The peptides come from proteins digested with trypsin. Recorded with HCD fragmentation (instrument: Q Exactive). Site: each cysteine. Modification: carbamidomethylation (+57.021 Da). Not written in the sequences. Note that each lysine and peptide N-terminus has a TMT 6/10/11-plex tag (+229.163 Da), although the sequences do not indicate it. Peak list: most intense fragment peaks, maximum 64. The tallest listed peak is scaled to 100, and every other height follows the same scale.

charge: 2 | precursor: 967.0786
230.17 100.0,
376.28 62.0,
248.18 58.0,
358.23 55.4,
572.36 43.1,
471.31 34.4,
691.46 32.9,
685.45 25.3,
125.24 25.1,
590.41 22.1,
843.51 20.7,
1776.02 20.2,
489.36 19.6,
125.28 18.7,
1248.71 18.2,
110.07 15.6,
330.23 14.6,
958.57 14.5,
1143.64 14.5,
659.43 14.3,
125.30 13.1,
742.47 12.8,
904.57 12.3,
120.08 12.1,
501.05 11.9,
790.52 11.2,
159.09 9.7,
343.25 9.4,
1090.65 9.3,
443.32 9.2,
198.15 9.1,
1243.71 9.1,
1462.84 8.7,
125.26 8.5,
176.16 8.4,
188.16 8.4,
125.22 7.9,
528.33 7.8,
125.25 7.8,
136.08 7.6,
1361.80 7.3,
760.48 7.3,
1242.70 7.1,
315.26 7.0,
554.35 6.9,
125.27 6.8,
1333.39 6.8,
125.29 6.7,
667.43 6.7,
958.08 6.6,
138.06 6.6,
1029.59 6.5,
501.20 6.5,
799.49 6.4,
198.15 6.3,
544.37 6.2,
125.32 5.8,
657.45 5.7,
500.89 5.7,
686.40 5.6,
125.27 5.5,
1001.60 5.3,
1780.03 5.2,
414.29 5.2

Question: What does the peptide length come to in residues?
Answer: Length: 15 residues.

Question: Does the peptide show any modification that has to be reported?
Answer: No.

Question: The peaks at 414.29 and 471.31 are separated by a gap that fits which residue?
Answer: They sit 57.02 apart, and that matches glycine (G) (residue mass 57.02).

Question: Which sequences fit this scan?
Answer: LAGAGSLFNITPSVK
Posterior probability: 0.99
Alternative assignments: -

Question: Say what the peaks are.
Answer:
ion	m/z
F immonium	120.08
intact tag	230.17
a1+	315.26
b1+	343.25
y1+	376.28
b2+	414.29
a3+	443.32
b3+	471.31
y3-H2O+	544.37
y4+	659.43
b6+	686.40
y5-H2O+	742.47
y5+	760.48
b7+	799.49
precursor-H2O++	958.08
precursor-NH3++	958.57
y12+	1462.84

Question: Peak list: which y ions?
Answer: y1, y4, y5 and y12.